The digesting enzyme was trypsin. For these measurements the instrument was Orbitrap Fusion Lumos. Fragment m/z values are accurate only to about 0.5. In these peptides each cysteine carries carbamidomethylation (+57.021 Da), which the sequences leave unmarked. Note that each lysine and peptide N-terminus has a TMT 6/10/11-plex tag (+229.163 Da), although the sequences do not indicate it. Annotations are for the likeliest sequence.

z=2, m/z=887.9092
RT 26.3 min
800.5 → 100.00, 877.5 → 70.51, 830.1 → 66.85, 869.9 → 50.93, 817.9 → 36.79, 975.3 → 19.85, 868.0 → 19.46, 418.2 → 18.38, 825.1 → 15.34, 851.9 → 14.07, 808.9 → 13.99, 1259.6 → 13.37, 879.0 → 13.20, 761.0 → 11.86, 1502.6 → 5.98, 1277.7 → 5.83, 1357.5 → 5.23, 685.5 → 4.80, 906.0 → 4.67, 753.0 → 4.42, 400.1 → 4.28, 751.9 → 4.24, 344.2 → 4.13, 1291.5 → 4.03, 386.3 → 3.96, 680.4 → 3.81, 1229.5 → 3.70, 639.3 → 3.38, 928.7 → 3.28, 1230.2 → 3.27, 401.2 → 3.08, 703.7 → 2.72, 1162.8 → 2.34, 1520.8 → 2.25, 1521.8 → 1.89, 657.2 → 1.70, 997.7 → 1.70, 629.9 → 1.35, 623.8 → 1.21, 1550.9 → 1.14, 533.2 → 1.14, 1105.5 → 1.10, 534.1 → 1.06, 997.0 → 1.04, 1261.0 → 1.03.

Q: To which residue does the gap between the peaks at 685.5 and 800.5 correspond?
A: The interval measures 115.0 and matches aspartate (D), residue mass 115.0.

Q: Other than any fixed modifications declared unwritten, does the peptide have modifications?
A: Yes, the peptide bears phosphorylation on S7.

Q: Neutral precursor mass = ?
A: 1773.804 Da, from (m/z − 1.00728) × 2.

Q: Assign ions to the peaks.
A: 418.2 = y3+ +NER, 533.2 = y4+ +D, 680.4 = y5+ +F, 975.3 = y8+ +GAS[+79.9663], 386.3 = b1+ +R, 685.5 = b3+ +WL, 800.5 = b4+ +D, 928.7 = b6+ +GA, 1357.5 = b9+ +S[+79.9663]FD, 400.1 = y3-H2O+, 877.5 = y8-H3PO4+, 1105.5 = y10-H3PO4+, 1291.5 = y11-H3PO4+, 1259.6 = b9-H3PO4+, 1502.6 = b11-H3PO4+, 751.9 = b11-H3PO4++, 879.0 = prec-H2O++

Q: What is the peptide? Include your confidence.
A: {"RWLDGAS[+79.9663]FDNER": 0.99}

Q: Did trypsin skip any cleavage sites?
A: Missed cleavages: 1; C-terminal to R1.

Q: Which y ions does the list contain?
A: y3, y4, y5 and y8.

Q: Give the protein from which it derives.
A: E3 ubiquitin-protein ligase UBR5 (UBR5, O95071), residues 321 to 332.